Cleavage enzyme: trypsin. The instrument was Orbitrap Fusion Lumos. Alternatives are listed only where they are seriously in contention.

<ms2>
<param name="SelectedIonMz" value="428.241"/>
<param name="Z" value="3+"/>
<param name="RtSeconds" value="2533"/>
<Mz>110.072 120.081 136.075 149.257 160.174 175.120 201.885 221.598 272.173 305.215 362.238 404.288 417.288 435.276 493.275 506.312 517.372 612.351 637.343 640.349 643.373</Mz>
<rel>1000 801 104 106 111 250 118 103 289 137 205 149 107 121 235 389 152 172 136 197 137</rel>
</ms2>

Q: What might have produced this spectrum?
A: [TMTpro]-GMFHALFR
Confidence: 99%

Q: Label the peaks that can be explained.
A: 110.072 = imm H; 120.081 = imm F; 506.312 = y4; 175.120 = y1; 493.275 = b2; 362.238 = b1; 640.349 = b3; 612.351 = a3; 643.373 = y5; 305.215 = cleaved tag; 435.276 = y3

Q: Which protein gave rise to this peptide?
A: Brain mitochondrial carrier protein 1 (Slc25a14, Q9Z2B2), residues 86 to 93.

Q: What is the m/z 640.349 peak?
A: m/z 640.349: b3, the first 3 residues (GMF), charge 1+.

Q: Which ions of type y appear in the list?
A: y1, y3, y4 and y5.

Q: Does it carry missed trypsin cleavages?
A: Zero.